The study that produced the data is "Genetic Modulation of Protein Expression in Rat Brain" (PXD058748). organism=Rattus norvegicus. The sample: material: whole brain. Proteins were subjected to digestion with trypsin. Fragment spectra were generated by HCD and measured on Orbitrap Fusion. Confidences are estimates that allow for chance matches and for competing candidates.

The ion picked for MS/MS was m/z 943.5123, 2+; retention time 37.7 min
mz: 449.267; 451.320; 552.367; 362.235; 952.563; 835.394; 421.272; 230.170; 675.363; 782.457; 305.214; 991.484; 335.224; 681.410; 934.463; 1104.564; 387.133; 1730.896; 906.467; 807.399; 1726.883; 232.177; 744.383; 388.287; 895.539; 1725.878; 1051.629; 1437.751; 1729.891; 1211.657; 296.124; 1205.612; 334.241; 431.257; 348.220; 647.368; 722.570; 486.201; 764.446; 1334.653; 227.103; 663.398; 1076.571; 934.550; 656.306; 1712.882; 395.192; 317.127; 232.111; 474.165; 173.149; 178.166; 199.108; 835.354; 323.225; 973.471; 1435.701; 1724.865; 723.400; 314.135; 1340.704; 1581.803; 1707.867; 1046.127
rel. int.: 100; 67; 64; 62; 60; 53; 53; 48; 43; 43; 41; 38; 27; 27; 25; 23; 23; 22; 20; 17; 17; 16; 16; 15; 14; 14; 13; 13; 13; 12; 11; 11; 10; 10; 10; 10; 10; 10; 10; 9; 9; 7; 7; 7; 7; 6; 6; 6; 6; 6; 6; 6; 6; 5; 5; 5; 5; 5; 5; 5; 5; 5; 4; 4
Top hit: (+304.21)-GSPEC(+57.02)VGLTETK(+304.21) (99%)
Mods: a TMTpro tag on the N-terminus, carbamidomethylation on C5 and a TMTpro tag on K12 | Formula: C68[13C]14H138N16[15N]4O27S | Calculated monoisotopic mass: 1885.0112 Da | Share of listed intensity explained: 78% | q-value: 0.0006 | Protein match: Stromal interaction molecule 2 (Stim2, A0A8I6A6S4) | Measured neutral mass: 1885.010 Da | Stretches of unproven order: none
Ion assignments: b(2) at 449.267, y(1) at 451.320, y(2) at 552.367, b(1) at 362.235, y(6) at 952.563, b(5) at 835.394, a(2) at 421.272, b(4) at 675.363, y(4) at 782.457, intact tag at 305.214, b(7) at 991.484, y(3) at 681.410, b(6) at 934.463, b(8) at 1104.564, PEC(+57.02) internal at 387.133, a(6) at 906.467, a(5) at 807.399, y(5) at 895.539, y(7) at 1051.629, y(10) at 1437.751, y(8) at 1211.657, SPE-H2O internal at 296.124, b(9) at 1205.612, a(1) at 334.241, b(2)-H2O at 431.257, a(4) at 647.368, PEC(+57.02)V internal at 486.201, y(4)-H2O at 764.446, b(10) at 1334.653, PE internal at 227.103, y(3)-H2O at 663.398, a(8) at 1076.571, y(6)-H2O at 934.550, PEC(+57.02)VGL internal at 656.306, C(+57.02)VG internal at 317.127, SPEC(+57.02) internal at 474.165, PE-CO internal at 199.108, b(7)-H2O at 973.471, b(11) at 1435.701, SPE internal at 314.135, y(9) at 1340.704